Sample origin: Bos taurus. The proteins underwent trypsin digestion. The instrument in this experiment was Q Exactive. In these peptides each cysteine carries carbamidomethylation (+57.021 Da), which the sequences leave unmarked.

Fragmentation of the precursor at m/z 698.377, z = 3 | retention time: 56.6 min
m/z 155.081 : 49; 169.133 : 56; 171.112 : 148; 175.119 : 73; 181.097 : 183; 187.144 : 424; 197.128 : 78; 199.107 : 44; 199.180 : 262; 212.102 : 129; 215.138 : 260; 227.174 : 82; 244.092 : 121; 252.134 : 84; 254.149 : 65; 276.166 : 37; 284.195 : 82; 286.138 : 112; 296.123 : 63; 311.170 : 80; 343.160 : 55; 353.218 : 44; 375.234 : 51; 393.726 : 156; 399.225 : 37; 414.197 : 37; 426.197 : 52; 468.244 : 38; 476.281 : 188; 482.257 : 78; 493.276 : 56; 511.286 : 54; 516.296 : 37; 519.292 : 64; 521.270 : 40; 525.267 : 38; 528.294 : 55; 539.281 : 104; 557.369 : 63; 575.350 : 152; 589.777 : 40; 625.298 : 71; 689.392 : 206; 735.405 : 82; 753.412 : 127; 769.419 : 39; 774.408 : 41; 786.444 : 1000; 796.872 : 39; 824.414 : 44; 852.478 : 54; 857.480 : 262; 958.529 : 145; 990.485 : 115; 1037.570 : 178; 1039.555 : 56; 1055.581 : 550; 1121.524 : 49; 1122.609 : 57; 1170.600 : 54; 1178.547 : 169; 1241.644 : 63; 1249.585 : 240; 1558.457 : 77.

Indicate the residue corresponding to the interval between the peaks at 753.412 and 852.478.
Here the gap is 99.066, a match for valine (V) with its residue mass of 99.068.

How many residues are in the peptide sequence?
21 residues.

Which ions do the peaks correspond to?
175.119	y1 +R
276.166	y2 +T
375.234	y3 +V
476.281	y4 +T
575.350	y5 +V
689.392	y6 +N
786.444	y7 +P
393.726	y7²⁺
857.480	y8 +A
958.529	y9 +T
1055.581	y10 +P
528.294	y10²⁺
1170.600	y11 +D
1241.644	y12 +A
215.138	b2 +TL
753.412	b8
852.478	b9 +V
769.419	y7-NH3
1037.570	y10-H2O
519.292	y10-H2O²⁺
197.128	b2-H2O
482.257	b5-H2O
539.281	b6-H2O
735.405	b8-H2O
187.144	a2
155.081	internal-GP
171.112	internal-LG
181.097	internal-PT-H2O
199.107	internal-PT
199.180	internal-LL-CO
212.102	internal-PN
227.174	internal-LL
254.149	internal-GPV
284.195	internal-LLG
286.138	internal-LGD
311.170	internal-PNV
343.160	internal-LGDG
353.218	internal-GPVV
399.225	internal-LLGD
511.286	internal-PNVTV

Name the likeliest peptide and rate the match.
1. TLLGDGPVVADPTAPNVTVTR, confident

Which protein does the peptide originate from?
Rho GDP-dissociation inhibitor 2 (ARHGDIB, Q9TU03), residues 50 to 70 (other genes whose proteins hold it: 1).